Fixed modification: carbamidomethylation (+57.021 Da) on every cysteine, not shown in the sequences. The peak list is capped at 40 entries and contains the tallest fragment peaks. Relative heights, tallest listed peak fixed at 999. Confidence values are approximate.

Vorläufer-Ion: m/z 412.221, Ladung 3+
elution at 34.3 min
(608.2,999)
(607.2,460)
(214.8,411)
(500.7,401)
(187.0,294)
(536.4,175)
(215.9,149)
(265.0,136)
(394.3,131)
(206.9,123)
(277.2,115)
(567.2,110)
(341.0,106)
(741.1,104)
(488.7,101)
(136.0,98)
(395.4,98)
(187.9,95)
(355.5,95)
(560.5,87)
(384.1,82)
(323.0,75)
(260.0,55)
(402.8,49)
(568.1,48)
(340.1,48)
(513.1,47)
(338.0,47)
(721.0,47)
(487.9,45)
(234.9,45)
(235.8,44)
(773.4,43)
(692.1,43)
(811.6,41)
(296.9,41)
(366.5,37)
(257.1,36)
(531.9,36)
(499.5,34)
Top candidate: YADIFLHDIK
Conf.: high
Other contenders: none found
PTMs: none
Intensity explained: 17%
Protein match: Type I restriction enzyme endonuclease subunit (Amuc_1913, B2UNL0)
Location: 920-929
Species: Akkermansia muciniphila
Precursor neutral mass: 1233.641 Da
Peak identities: 260.0 (y2) | 500.7 (y8^2+) | 536.4 (y9^2+) | 234.9 (b2) | 488.7 (b8^2+) | 136.0 (Imm-Y)

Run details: The analysed material came from Akkermansia muciniphila ATCC BAA-835. Sample details: strain: Muc T (ATCC BAA-835); material: cells; genotype: wild type; medium: basal medium with 0.5% purified mucin; time: 15 h. Digestion: trypsin. Mass spectrometer LTQ Orbitrap, fragmentation CID. The fragment scans are low resolution (about ±0.5 m/z).